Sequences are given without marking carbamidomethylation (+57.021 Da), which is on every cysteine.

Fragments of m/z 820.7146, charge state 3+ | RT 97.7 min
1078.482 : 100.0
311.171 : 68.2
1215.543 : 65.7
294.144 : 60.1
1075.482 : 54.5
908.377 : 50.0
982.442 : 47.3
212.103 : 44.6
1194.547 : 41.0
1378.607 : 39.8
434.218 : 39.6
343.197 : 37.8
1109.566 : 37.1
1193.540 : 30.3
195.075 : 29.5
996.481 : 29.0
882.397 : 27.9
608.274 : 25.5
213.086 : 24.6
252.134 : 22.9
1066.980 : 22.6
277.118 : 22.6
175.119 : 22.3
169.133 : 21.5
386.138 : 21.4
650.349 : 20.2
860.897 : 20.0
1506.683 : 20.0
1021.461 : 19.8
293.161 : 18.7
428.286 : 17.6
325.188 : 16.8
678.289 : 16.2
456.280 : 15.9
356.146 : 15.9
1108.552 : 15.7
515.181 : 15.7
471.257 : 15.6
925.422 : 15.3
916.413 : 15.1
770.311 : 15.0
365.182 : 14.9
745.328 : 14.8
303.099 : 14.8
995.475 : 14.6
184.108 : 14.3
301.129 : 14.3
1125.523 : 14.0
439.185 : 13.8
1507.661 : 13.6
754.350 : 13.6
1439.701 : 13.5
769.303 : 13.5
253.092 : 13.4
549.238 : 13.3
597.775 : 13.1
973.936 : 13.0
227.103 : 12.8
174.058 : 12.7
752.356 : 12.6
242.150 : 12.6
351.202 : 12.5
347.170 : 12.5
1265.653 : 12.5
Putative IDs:
- NPVWNETLQYHGITEEDMQR (firm, 99%)
Elemental formula: C106H158N30O36S
Precursor error: +1.8 ppm
Matched intensity: 56%
Backbone bonds with an ion: 13 of 19
Source protein: Rabphilin-3A (Rph3a, P47708)
Location: 443-462
Species: Mus musculus
Neutral mass: 2459.122 Da
Order not shown by the fragments: N1-P2, T7-Q9, T14-E15, E16-D17, M18-Q19
Labelled peaks: 175.119 -> y1, 434.218 -> y3, 678.289 -> y5, 908.377 -> y7, 1021.461 -> y8, 1078.482 -> y9, 1215.543 -> y10, 608.274 -> y10^2+, 1378.607 -> y11, 860.897 -> y14^2+, 925.422 -> y15^2+, 982.442 -> y16^2+, 1075.482 -> y17^2+, 212.103 -> b2, 311.171 -> b3, 745.328 -> y12-NH3^2+, 916.413 -> y15-H2O^2+, 973.936 -> y16-NH3^2+, 195.075 -> b2-NH3, 293.161 -> b3-H2O, 294.144 -> b3-NH3, 184.108 -> a2, 242.150 -> int. LQ, 301.129 -> int. WN, 325.188 -> int. TLQ-H2O, 343.197 -> int. TLQ

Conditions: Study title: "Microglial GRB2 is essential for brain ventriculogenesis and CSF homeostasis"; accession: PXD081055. Organism of origin: Mus musculus. The proteins underwent trypsin digestion. Acquisition: HCD on Q Exactive Plus.